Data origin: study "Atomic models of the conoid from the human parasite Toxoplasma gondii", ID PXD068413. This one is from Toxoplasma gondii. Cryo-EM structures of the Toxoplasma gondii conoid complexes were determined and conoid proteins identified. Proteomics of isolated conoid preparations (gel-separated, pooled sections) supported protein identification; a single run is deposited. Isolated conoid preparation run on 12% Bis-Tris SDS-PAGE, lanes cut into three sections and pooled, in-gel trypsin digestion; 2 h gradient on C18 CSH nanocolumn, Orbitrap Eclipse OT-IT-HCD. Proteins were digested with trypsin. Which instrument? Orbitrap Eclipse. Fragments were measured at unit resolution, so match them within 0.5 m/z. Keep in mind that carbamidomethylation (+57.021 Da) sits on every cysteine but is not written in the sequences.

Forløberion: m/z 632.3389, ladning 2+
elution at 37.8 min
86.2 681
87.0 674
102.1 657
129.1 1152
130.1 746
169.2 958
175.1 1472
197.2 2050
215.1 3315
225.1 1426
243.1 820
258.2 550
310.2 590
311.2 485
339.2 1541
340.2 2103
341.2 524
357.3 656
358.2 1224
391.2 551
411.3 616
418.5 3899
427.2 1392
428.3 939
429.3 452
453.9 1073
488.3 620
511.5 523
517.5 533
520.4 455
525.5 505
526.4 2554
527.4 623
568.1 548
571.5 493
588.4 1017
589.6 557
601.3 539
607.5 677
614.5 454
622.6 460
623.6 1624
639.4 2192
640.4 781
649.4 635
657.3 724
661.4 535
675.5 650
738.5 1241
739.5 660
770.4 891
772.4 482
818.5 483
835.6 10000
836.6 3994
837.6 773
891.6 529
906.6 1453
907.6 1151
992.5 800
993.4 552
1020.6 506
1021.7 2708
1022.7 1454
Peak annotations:
175.1	y(1)
427.2	y(3)
526.4	y(4)
639.4	y(5)
835.6	y(7)
418.5	y(7)++
906.6	y(8)
453.9	y(8)++
1021.7	y(9)
511.5	y(9)++
243.1	b(2)
358.2	b(3)
429.3	b(4)
818.5	y(7)-NH3
225.1	b(2)-H2O
340.2	b(3)-H2O
411.3	b(4)-H2O
607.5	b(6)-H2O
102.1	a(1)
215.1	a(2)
738.5	y(6) or b(7)
623.6	parent-H2O++
86.2	Imm-L/I
527.4	y(4) M+1
640.4	y(5) M+1
836.6	y(7) M+1
1022.7	y(9) M+1
Putative peptide: ELN[+0.9840]APVIVHDR - high
Modified residues: deamidation on N3; Calculated mass: 1262.6619 Da; Error: +1.1 ppm; Cleavages seen: 7 of 10; Protein's organism: Toxoplasma gondii; Measured neutral mass: 1262.663 Da; Residues whose order the peaks leave open: E1-L2, P5-V6, H9-D10